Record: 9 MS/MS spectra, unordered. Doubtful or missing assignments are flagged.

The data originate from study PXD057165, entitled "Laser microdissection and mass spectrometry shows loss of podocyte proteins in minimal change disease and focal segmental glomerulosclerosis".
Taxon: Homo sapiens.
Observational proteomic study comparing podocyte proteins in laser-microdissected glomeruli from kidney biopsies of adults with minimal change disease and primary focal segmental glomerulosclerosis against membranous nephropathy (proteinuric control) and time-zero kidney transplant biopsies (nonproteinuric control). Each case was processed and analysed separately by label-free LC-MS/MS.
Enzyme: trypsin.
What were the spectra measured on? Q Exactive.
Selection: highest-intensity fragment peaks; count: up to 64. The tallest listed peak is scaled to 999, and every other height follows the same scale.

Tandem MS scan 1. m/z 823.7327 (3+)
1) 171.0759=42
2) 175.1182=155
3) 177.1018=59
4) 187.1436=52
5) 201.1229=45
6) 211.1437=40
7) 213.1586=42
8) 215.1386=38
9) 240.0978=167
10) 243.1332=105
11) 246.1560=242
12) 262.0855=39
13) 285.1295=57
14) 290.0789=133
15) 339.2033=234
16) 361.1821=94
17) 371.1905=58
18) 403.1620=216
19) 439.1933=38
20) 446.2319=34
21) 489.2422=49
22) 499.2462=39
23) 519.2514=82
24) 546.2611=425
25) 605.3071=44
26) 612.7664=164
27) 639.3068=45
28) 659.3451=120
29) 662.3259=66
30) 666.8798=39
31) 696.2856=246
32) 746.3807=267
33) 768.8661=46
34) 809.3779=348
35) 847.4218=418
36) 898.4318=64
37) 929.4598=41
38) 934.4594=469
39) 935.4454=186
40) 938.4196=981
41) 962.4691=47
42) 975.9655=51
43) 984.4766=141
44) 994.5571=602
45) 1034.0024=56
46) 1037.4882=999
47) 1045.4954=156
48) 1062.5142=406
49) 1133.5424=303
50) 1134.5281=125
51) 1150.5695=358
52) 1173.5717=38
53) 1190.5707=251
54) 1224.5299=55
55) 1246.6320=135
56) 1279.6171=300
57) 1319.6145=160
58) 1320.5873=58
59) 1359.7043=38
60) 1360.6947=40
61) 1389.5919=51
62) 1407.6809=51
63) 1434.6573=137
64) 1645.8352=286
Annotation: 175.1182 -> y1 | 201.1229 -> int. SL | 213.1586 -> int. VL | 215.1386 -> int. Q(deam)L-CO | 243.1332 -> int. Q(deam)L | 246.1560 -> y2 | 361.1821 -> y3 | 371.1905 -> int. QQ(deam)L | 439.1933 -> b4 | 489.2422 -> y4 | 499.2462 -> int. LEQQ | 519.2514 -> b9²⁺ | 546.2611 -> y5 | 659.3451 -> y6 | 696.2856 -> b6 | 746.3807 -> y7 | 809.3779 -> b7 | 847.4218 -> y8 | 934.4594 -> y9 | 938.4196 -> b8 | 962.4691 -> b17²⁺ | 1037.4882 -> b9 | 1045.4954 -> y10-NH3 | 1062.5142 -> y10 | 1133.5424 -> b10-NH3 | 1150.5695 -> b10 | 1190.5707 -> y11 | 1279.6171 -> b11 | 1319.6145 -> y12 | 1407.6809 -> b12
Leading candidate: HETAQQ(deam)LEVLEQQSTSLGQDAR
Est. probability: 55%
Lower-ranked matches: HETAQ(deam)QLEVLEQQSTSLGQDAR (prob. 45%)
The doubt is over which residue is modified.
Protein match: Laminin subunit alpha-5 (LAMA5, O15230)
Position in protein: 2227-2248

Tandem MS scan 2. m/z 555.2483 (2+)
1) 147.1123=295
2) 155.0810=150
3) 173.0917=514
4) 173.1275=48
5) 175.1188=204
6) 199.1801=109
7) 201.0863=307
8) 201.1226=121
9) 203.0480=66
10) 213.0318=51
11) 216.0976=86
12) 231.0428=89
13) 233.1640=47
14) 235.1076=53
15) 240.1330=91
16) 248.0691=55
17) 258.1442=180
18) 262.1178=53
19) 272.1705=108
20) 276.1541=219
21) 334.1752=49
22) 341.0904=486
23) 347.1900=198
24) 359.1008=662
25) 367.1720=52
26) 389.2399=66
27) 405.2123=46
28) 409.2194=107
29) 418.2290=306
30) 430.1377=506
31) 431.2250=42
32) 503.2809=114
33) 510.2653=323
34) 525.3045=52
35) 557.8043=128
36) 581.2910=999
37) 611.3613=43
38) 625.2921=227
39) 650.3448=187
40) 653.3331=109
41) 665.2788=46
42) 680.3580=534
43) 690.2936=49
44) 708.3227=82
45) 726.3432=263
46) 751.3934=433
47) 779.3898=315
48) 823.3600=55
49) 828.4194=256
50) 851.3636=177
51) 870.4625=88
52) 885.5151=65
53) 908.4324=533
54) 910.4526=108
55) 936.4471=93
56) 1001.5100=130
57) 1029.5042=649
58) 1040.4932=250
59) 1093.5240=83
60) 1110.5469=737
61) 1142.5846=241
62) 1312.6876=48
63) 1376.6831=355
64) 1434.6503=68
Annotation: 147.1123 -> y1 | 248.0691 -> b2 | 258.1442 -> y2-H2O | 276.1541 -> y2 | 334.1752 -> int. AVY | 341.0904 -> b3-H2O | 347.1900 -> y3 | 359.1008 -> b3 | 405.2123 -> int. AVYA | 418.2290 -> y4 | 430.1377 -> b4 | 581.2910 -> y5 | 680.3580 -> y6 | 751.3934 -> y7
Leading candidate: C(cam)SQ(-nh3)AVYAAEK
Est. probability: 70%
Lower-ranked matches: something else (prob. 30%)

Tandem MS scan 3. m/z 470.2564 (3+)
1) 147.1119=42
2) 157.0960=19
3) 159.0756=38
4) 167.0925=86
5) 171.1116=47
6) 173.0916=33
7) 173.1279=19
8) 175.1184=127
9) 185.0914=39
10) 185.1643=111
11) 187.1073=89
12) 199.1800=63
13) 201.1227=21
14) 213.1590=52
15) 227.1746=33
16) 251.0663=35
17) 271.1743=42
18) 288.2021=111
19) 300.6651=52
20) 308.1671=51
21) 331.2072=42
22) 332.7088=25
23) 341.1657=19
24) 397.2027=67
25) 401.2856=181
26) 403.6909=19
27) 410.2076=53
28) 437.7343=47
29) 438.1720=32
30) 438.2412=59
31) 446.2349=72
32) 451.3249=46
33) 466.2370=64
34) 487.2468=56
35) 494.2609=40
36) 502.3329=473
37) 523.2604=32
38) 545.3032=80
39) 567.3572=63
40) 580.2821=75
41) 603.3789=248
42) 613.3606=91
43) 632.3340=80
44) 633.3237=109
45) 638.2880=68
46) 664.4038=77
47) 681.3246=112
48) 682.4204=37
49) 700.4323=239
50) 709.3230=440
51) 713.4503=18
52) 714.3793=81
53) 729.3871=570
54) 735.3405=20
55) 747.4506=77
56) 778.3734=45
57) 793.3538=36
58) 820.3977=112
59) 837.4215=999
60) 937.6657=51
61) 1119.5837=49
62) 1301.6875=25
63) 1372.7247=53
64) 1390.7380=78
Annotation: 159.0756 -> b2 | 175.1184 -> y1 | 271.1743 -> y2-NH3 | 288.2021 -> y2 | 401.2856 -> y3 | 403.6909 -> b8²⁺ | 438.1720 -> int. H(cam)GGE | 438.2412 -> a4 | 466.2370 -> b4 | 502.3329 -> y4 | 523.2604 -> b5 | 580.2821 -> b6 | 603.3789 -> y5 | 681.3246 -> a7 | 682.4204 -> y6-H2O | 700.4323 -> y6 | 709.3230 -> b7 | 1119.5837 -> y10-H2O
Leading candidate: ASLH(cam)GGEPTTIIR
Est. probability: 60%
Lower-ranked matches: (cam)-ASLHGGEPTTIIR (prob. 15%); something else (prob. 25%)
The doubt is over which residue is modified.

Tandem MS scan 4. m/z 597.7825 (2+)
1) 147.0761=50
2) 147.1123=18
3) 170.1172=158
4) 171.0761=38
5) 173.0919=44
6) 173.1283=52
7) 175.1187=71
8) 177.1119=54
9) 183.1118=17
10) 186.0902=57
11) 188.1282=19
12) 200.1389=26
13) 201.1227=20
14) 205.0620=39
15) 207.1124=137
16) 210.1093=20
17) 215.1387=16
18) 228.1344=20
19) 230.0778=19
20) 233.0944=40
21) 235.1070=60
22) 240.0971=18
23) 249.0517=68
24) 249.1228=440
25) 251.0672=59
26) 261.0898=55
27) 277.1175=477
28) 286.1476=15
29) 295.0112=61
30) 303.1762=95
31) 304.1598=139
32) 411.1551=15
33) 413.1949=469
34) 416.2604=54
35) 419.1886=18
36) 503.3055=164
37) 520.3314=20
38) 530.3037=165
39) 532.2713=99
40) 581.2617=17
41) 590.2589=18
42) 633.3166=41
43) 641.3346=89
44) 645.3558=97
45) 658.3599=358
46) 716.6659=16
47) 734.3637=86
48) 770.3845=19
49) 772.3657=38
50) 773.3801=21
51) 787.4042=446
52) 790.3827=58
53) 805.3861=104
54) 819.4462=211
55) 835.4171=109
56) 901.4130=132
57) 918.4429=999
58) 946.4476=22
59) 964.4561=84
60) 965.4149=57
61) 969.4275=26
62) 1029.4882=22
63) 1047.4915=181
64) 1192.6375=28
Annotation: 147.0761 -> y1 | 200.1389 -> int. NL-CO | 228.1344 -> int. NL | 233.0944 -> int. EM-CO | 249.1228 -> a2 | 261.0898 -> int. EM | 277.1175 -> b2 | 286.1476 -> y2-NH3 | 303.1762 -> y2 | 416.2604 -> y3 | 530.3037 -> y4 | 641.3346 -> y5-NH3 | 658.3599 -> y5 | 770.3845 -> y6-NH3 | 787.4042 -> y6 | 901.4130 -> y7-NH3 | 918.4429 -> y7 | 1047.4915 -> y8
Leading candidate: FEMEQNLRQ
Est. probability: 99%
Protein match: Keratin, type I cytoskeletal 9 (KRT9, P35527)
Position in protein: 243-251
Order not shown by the fragments: none

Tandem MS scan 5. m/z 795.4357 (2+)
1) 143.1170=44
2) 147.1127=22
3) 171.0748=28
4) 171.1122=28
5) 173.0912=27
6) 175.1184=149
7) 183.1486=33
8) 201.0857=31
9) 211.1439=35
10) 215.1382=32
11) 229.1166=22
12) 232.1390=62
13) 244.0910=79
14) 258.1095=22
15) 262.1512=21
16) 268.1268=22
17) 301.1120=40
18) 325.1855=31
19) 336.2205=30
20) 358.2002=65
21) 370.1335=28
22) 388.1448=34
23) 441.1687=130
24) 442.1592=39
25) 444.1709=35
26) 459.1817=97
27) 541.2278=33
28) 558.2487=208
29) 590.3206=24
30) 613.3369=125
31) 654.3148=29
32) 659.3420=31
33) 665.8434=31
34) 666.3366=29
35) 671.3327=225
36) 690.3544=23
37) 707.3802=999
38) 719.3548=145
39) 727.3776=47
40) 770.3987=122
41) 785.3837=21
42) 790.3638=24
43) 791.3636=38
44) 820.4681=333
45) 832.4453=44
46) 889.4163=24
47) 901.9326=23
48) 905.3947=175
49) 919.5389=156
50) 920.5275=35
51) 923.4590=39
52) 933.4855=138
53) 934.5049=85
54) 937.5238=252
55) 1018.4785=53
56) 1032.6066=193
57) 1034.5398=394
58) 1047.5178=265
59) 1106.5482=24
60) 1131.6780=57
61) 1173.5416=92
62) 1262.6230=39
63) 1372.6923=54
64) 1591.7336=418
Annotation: 143.1170 -> int. AV-CO | 171.1122 -> int. AV | 175.1184 -> y1 | 183.1486 -> int. LP-CO | 211.1439 -> int. LP | 301.1120 -> b3 | 370.1335 -> b4-H2O | 388.1448 -> b4 | 441.1687 -> b5-H2O | 459.1817 -> b5 | 558.2487 -> b6 | 671.3327 -> b7 | 690.3544 -> y7-NH3 | 707.3802 -> y7 | 770.3987 -> b8 | 820.4681 -> y8 | 919.5389 -> y9 | 1032.6066 -> y10 | 1131.6780 -> y11
Leading candidate: (cam)-AGDSAVLVLPPSPGPR
Est. probability: 60%
Lower-ranked matches: something else (prob. 40%)

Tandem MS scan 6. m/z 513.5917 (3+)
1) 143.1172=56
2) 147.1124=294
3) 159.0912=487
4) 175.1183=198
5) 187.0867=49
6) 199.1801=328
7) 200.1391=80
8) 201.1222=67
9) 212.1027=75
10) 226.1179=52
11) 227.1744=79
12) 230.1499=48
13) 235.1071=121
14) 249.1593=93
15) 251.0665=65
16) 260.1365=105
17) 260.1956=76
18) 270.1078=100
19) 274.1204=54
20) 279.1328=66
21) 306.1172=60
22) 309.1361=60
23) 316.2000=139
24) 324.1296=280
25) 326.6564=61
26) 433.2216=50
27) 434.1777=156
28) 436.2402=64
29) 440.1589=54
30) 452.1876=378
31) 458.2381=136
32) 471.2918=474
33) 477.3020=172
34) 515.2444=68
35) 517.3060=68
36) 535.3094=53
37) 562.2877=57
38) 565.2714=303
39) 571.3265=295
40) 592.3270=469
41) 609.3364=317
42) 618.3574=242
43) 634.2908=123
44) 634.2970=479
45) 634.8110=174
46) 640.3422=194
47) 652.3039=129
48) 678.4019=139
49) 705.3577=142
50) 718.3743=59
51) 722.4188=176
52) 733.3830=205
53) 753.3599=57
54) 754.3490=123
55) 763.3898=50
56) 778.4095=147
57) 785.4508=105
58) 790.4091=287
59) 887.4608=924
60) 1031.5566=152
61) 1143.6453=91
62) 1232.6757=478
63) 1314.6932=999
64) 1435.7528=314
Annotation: 147.1124 -> y1 | 260.1956 -> y2 | 270.1078 -> int. PGD | 306.1172 -> b2-H2O | 324.1296 -> b2 | 326.6564 -> b5²⁺ | 434.1777 -> b3-H2O | 452.1876 -> b3 | 471.2918 -> y4 | 565.2714 -> b4 | 618.3574 -> y5 | 634.2970 -> b5-H2O | 652.3039 -> b5 | 705.3577 -> y12²⁺ | 733.3830 -> y6 | 790.4091 -> y7 | 887.4608 -> y8
Leading candidate: EH(cam)QISPGDFPNLK
Est. probability: 55%
Lower-ranked matches: (cam)-EHQISPGDFPNLK (prob. 15%); something else (prob. 30%)
The doubt is over which residue is modified.

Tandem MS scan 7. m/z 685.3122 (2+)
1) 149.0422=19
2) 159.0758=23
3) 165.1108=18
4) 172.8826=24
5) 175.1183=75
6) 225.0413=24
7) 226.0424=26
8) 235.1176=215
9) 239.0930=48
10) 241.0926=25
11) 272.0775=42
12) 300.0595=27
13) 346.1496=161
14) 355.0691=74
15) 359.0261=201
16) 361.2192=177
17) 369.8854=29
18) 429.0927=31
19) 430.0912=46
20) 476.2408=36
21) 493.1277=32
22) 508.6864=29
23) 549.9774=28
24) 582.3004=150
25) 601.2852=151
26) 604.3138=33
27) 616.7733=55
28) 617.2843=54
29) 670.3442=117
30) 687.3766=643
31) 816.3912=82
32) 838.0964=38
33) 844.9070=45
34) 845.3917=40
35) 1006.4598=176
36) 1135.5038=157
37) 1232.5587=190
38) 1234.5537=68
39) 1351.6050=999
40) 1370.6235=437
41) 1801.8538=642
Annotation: 175.1183 -> y1 | 235.1176 -> b2 | 346.1496 -> b3-H2O | 361.2192 -> y3 | 476.2408 -> y4 | 604.3138 -> y5 | 616.7733 -> y11²⁺ | 1006.4598 -> y9 | 1135.5038 -> y10 | 1232.5587 -> y11
Leading candidate: HPEAEMAQN(deam)SVR
Est. probability: 98%
Protein match: Junction plakoglobin (JUP, P14923)
Position in protein: 466-477
Order not shown by the fragments: A4-A7, S10-V11

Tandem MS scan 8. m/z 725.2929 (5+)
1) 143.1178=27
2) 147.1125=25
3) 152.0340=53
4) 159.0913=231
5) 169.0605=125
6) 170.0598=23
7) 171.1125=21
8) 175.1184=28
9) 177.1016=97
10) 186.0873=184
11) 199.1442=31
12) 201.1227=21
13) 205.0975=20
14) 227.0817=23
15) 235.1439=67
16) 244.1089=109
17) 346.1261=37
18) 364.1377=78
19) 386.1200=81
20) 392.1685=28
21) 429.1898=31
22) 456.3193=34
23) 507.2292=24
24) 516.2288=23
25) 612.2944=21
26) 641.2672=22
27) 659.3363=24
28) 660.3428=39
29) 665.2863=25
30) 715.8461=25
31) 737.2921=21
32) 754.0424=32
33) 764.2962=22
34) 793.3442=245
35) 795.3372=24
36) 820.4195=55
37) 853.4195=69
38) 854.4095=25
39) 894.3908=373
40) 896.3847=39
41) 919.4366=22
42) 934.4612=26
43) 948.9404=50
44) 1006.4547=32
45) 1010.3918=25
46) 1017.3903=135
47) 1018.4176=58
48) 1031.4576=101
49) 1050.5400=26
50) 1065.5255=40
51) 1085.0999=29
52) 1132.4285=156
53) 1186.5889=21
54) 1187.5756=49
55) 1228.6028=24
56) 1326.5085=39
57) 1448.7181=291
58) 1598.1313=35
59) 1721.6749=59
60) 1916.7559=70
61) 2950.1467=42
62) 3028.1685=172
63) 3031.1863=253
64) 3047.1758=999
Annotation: 143.1178 -> int. LG-CO | 159.0913 -> imm(W) | 169.0605 -> b2-NH3 | 171.1125 -> int. LG | 175.1184 -> y1 | 177.1016 -> int. GF-CO | 186.0873 -> b2 | 205.0975 -> int. GF | 244.1089 -> int. WG | 392.1685 -> y3 | 429.1898 -> b4 | 507.2292 -> y9-H2O²⁺ | 516.2288 -> y9²⁺ | 665.2863 -> y5 | 793.3442 -> y7 | 894.3908 -> y8 | 1031.4576 -> y9 | 1721.6749 -> y15 | 2950.1467 -> y25 | 3047.1758 -> y26
Leading candidate: GQWGFPSC(cam)RPC(cam)VC(cam)N(deam)GHADEC(cam)NTHTGAC(cam)LGC(cam)R
Est. probability: 85%
Lower-ranked matches: something else (prob. 15%)
Protein match: Laminin subunit beta-2 (LAMB2, P55268)
Position in protein: 867-897
Order not shown by the fragments: G1-Q2, W3-G4, S7-H16, A17-T22, G25-A26, C27-L28, G29-C30

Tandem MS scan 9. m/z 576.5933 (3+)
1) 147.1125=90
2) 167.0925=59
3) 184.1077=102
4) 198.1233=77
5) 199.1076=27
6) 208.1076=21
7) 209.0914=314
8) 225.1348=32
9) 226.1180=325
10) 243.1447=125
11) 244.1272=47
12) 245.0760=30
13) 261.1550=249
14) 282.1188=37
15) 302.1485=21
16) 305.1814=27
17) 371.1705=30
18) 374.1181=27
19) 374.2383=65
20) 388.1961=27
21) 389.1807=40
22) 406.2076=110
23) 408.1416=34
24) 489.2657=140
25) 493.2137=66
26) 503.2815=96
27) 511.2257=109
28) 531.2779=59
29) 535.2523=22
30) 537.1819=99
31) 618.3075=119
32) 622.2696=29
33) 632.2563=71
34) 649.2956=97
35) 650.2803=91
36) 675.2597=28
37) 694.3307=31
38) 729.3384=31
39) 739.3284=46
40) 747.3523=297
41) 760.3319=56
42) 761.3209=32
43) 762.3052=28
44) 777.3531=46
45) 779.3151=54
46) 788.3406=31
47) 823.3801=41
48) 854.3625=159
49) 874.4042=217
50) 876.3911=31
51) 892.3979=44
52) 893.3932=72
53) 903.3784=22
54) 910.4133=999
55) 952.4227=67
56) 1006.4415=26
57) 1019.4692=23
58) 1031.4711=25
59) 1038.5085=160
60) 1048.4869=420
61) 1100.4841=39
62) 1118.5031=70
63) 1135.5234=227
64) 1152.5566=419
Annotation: 147.1125 -> y1 | 167.0925 -> a1 | 282.1188 -> b2 | 305.1814 -> y3 | 389.1807 -> y7²⁺ | 489.2657 -> y5 | 493.2137 -> b4-H2O | 511.2257 -> b4 | 649.2956 -> y6 | 739.3284 -> b6 | 760.3319 -> y7-NH3 | 777.3531 -> y7 | 854.3625 -> b7 | 874.4042 -> y8
Leading candidate: (cam)-HSQTIDDPQC(cam)PSGTK
Est. probability: 55%
Lower-ranked matches: H(cam)SQTIDDPQC(cam)PSGTK (prob. 20%); something else (prob. 25%)
The doubt is over which residue is modified.